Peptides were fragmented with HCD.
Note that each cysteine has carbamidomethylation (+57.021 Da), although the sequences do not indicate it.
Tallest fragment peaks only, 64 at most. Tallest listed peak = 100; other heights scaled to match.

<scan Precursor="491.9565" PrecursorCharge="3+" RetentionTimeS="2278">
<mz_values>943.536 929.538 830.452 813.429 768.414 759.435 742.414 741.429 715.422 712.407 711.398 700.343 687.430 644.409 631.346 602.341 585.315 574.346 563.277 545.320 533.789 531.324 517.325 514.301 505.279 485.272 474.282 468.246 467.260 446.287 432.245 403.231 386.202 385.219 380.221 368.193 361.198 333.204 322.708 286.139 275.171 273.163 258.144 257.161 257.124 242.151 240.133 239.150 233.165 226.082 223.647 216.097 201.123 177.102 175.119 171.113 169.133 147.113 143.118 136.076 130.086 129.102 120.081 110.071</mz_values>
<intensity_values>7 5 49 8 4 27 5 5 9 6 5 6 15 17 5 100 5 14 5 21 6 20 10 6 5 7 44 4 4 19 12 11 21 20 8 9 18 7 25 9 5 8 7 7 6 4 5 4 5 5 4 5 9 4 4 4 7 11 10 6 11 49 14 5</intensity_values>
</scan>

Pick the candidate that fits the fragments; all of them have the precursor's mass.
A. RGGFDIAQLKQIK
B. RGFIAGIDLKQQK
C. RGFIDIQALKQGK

It is B, RGFIAGIDLKQQK.

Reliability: firm, 99%
Peak annotations:
120.081  imm F
129.102  y1-H2O
130.086  y1-NH3
143.118  int(GI-CO)
147.113  y1
171.113  int(GI)
242.151  int(IAG)
257.124  int(QQ)
257.161  y2-H2O
258.144  y2-NH3
273.163  b5 2+
275.171  y2
286.139  int(GID)
322.708  y5 2+
333.204  a3
361.198  b3
380.221  y6 2+
385.219  y3-H2O
386.202  y3-NH3
403.231  y3
446.287  a4
474.282  b4
485.272  int(DLKQ)
514.301  y4-NH3
517.325  a5
531.324  y4
545.320  b5
574.346  a6
585.315  b6-NH3
602.341  b6
644.409  y5
687.430  a7
715.422  b7
741.429  y6-H2O
742.414  y6-NH3
759.435  y6
813.429  b8-NH3
830.452  b8
929.538  y8
943.536  b9